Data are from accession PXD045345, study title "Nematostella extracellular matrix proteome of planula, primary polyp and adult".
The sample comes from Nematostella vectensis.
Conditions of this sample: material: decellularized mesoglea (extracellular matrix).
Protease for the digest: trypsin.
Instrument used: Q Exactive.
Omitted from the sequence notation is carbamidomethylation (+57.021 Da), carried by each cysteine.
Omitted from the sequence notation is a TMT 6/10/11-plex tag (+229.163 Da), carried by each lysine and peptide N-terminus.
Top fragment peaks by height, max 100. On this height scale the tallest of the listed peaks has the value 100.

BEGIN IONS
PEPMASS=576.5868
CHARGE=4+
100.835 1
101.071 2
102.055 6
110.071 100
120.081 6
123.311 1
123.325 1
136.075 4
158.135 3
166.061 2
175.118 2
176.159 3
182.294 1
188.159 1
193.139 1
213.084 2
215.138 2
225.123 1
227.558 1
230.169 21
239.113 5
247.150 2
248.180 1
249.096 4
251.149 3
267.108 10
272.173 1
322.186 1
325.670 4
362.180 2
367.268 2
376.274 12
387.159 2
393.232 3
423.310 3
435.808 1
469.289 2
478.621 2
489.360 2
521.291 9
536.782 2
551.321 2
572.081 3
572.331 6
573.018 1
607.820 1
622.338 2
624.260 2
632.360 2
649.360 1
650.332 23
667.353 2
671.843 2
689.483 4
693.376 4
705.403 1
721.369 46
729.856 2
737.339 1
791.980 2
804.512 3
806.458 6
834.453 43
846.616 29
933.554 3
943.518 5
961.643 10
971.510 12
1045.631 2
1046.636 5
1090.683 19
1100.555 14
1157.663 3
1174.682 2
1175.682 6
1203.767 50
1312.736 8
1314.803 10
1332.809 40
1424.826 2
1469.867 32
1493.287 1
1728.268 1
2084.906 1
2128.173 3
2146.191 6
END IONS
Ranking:
#1 YQEALHELEDLKK (confidence 99%)
Chemical formula: C96[13C]12H174N21[15N]3O30; Monoisotopic mass: 2302.3141 Da; Precursor mass error: +1.7 ppm; Backbone bonds with an ion: 12 of 12; Organism: Nematostella vectensis; Measured neutral mass: 2302.318 Da; Stretches of unproven order: none
Annotation:
110.071,immonium H
1203.767,y6
721.369,b4
834.453,b5
1332.809,y7
1469.867,y8
846.616,y3
650.332,b3
230.169,cleaved tag
1090.683,y5
1100.555,b7
971.510,b6
376.274,y1
961.643,y4
1314.803,y7-H2O
267.108,int. HE
521.291,b2
572.331,parent-NH3(4+)
102.055,immonium E
806.458,a5
943.518,a6
239.113,int. HE-CO
136.075,immonium Y
249.096,int. HE-H2O
693.376,a4
393.232,b1
572.081,parent-H2O(4+)
251.149,int. LH
622.338,a3
671.843,b9(2+)
791.980,y9(2+)
101.071,immonium Q
367.268,y2(2+)
322.186,int. ALH